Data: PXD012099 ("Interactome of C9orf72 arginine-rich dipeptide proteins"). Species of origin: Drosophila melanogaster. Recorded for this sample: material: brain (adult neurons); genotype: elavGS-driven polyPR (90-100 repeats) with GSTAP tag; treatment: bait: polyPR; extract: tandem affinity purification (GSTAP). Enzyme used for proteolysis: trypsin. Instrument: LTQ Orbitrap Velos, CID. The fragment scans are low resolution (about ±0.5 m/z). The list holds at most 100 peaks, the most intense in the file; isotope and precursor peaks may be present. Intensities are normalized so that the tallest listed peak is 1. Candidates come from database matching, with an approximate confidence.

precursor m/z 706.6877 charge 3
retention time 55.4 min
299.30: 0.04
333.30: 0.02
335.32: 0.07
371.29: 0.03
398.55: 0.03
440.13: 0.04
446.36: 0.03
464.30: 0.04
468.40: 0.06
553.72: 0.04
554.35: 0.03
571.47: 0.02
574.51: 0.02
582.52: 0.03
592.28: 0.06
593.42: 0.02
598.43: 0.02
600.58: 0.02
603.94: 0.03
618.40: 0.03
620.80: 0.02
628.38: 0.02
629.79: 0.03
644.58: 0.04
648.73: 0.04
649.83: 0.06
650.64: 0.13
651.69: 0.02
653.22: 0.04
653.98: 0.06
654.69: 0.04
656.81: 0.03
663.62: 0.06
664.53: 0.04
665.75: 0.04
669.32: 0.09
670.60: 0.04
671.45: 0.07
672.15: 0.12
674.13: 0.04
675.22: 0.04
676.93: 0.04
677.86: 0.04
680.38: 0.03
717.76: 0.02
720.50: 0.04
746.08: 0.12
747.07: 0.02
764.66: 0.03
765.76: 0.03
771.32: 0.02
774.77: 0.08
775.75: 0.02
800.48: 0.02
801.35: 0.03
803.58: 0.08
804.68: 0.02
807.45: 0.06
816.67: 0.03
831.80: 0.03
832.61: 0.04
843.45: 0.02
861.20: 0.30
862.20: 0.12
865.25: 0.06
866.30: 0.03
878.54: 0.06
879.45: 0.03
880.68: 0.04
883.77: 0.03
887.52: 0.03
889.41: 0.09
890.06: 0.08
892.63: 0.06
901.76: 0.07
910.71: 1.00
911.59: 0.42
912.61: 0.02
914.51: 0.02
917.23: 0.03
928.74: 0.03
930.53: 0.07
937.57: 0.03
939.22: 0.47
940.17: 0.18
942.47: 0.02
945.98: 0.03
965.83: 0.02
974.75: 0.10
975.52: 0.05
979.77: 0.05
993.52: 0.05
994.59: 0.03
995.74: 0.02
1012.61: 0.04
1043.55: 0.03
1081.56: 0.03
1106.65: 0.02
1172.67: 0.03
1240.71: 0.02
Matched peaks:
y2	335.32
y3	464.30
y4	592.28
y5	720.50
y6	807.45
y7	878.54
y8	993.52
y9	1106.65
y13(2+)	746.08
y15(2+)	861.20
y16(2+)	910.71
y17(2+)	974.75
b2	299.30
b5	628.38
b9	1012.61
b11	1240.71
y4+i	593.42
y7+i	879.45
Sequence: [Carbamidomethyl]-LKVDDLAAELDASQKEC[Carbamidomethyl]R, likely, 70% or LKVDD[Carbamidomethyl]LAAELDASQKEC[Carbamidomethyl]R, unlikely, 5% or LKVD[Carbamidomethyl]DLAAELDASQKEC[Carbamidomethyl]R, unlikely, 5%
Positional isomers that this scan does not fully resolve.
Neutral mass: 2117.041 Da